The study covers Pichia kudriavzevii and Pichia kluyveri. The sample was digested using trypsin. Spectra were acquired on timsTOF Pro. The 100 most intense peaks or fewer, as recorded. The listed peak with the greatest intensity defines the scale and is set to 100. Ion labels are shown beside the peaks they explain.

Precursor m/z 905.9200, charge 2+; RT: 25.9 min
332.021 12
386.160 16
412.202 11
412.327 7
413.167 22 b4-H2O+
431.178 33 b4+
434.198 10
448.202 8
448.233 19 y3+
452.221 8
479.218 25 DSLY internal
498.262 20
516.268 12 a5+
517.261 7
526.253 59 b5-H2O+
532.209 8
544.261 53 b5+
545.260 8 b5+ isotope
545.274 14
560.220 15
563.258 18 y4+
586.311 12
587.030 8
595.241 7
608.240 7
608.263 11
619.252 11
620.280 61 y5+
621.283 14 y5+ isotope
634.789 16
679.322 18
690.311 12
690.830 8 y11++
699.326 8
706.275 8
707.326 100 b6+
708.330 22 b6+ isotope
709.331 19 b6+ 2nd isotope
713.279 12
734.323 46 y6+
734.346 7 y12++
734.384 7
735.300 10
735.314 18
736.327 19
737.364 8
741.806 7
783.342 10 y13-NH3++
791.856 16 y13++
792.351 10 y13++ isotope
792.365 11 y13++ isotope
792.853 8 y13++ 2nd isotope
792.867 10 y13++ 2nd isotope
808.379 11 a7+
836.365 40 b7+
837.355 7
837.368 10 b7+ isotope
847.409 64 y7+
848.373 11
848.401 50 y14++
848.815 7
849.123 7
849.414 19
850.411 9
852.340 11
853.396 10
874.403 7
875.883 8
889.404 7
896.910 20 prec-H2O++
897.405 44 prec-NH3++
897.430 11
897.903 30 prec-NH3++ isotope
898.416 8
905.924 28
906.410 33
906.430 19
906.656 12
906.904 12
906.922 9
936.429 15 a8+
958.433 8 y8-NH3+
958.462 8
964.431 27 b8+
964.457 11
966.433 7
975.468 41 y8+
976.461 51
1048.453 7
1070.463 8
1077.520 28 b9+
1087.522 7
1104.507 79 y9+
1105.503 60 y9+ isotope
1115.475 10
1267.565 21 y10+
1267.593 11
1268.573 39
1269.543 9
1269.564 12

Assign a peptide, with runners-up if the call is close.
1. DIDSLYEQLNGDWSR (prob. 99%)

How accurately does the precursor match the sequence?
Calculated m/z: 905.9158; error: +4.7 ppm.

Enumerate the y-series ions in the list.
y3, y4, y5, y6, y7, y8, y9, y10, y11, y12, y13 and y14.

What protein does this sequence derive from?
Cell surface mannoprotein MP65 (BOH78_4862, A0A1V2LFU3, Pichia kudriavzevii), residues 203 to 217; number of other genes with the same peptide: 2.